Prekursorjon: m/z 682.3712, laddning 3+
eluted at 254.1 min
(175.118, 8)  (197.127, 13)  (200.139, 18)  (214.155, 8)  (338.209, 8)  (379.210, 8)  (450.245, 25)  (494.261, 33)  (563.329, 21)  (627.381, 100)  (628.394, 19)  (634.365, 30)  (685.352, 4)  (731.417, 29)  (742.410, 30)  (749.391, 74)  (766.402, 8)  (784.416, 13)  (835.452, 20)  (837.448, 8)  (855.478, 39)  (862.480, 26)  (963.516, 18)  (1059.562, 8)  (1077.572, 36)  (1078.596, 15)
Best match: QLLADSGVALNTLDAIAFGR
Match probability: 99%
Alternative assignments: none
Modified residues: none
Elemental formula: C90H149N25O29
Theoretical neutral mass: 2044.0953 Da
Precursor error: -1.7 ppm
Matched intensity: 49%
Organism: Pseudomonas putida
Precursor neutral mass: 2044.092 Da
Stretches of unproven order: Q1-G7, A9-L10, F18-G19
Peaks accounted for:
* 749.391 = y7
* 1077.572 = y10
* 634.365 = y6
* 862.480 = y8
* 450.245 = y4
* 563.329 = y5
* 963.516 = y9
* 784.416 = b8
* 379.210 = y3
* 338.209 = b3-NH3
* 837.448 = b9-H2O
* 766.402 = b8-H2O
* 175.118 = y1
* 214.155 = a2
* 1059.562 = y10-H2O
* 685.352 = b7

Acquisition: Sample organism: Pseudomonas putida KT2440. Sample details: strain: PaW85 (KT2440 isogenic); material: whole cells; genotype: truA deletion; medium: M9 glucose + casamino acids; time: mid-log phase. Proteolysis: trypsin. MS instrument: LTQ Orbitrap XL.